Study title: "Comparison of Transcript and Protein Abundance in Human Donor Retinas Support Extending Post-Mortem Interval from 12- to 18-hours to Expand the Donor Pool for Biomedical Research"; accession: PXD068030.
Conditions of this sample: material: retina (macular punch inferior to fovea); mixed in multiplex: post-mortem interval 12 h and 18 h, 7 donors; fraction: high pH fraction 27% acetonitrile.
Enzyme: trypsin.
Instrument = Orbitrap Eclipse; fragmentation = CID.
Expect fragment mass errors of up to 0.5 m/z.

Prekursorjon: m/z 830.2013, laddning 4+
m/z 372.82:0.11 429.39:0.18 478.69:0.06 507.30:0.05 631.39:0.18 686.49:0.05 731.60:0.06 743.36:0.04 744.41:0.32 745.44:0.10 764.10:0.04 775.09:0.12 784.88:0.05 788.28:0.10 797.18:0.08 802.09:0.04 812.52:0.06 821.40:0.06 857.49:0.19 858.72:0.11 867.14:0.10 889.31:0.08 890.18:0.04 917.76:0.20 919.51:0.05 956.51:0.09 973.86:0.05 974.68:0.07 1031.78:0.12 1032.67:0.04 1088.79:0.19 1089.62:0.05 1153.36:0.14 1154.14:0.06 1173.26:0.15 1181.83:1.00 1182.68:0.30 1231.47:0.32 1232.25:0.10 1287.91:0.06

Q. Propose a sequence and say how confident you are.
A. {"[TMTpro]-NPDILVGENDLTALSYLHEPAVLHNLR": 0.99}

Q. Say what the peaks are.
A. y8 (919.51); y12++ (731.60); y13++ (775.09); y15++ (867.14); y16++ (917.76); y18++ (1031.78); y19++ (1088.79); y20++ (1153.36); y21++ (1181.83); y21+++ (788.28); y22++ (1231.47); y22+++ (821.40); y23++ (1287.91); b3 (631.39); b4 (744.41); b4++ (372.82); b5 (857.49); b5++ (429.39); b6 (956.51); b4 isotope (745.44)